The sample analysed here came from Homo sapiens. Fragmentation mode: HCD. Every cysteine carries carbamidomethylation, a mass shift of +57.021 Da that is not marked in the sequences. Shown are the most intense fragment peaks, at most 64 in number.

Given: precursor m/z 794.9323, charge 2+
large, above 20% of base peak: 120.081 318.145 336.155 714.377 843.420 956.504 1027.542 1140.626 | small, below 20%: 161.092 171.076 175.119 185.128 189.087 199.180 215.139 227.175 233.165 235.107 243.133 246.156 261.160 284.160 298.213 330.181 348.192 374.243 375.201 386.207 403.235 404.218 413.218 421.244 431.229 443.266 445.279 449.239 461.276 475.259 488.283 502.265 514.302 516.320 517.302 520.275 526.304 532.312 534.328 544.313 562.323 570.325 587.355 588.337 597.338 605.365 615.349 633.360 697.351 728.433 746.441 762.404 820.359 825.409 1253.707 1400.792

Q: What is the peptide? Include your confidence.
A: TSFLLALEPELEAR
Confidence in the match: 99%

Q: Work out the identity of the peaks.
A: 120.081 (imm F) | 161.092 (a2+) | 171.076 (b2-H2O+) | 175.119 (y1+) | 185.128 (internal LA) | 189.087 (b2+) | 199.180 (internal LL-CO) | 215.139 (internal LE-CO) | 227.175 (internal LL) | 233.165 (internal FL-CO) | 235.107 (internal SF) | 243.133 (internal LE) | 246.156 (y2+) | 261.160 (internal FL) | 298.213 (internal LLA) | 318.145 (b3-H2O+) | 330.181 (internal SFL-H2O) | 336.155 (b3+) | 348.192 (internal SFL) | 374.243 (internal FLL) | 375.201 (y3+) | 421.244 (a4+) | 431.229 (b4-H2O+) | 445.279 (internal FLLA) | 449.239 (b4+) | 461.276 (internal SFLL) | 488.283 (y4+) | 534.328 (a5+) | 544.313 (b5-H2O+) | 562.323 (b5+) | 605.365 (a6+) | 615.349 (b6-H2O+) | 633.360 (b6+) | 697.351 (y6-NH3+) | 714.377 (y6+) | 728.433 (b7-H2O+) | 746.441 (b7+) | 825.409 (y7-H2O+) | 843.420 (y7+) | 956.504 (y8+) | 1027.542 (y9+) | 1140.626 (y10+) | 1253.707 (y11+)

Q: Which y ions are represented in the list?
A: y1, y2, y3, y4, y6, y7, y8, y9, y10 and y11.

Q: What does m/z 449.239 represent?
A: The ion b4+ gives the peak at m/z 449.239; it corresponds to the first 4 residues (TSFL), charge 1+.

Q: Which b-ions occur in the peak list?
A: b2, b3, b4, b5, b6 and b7.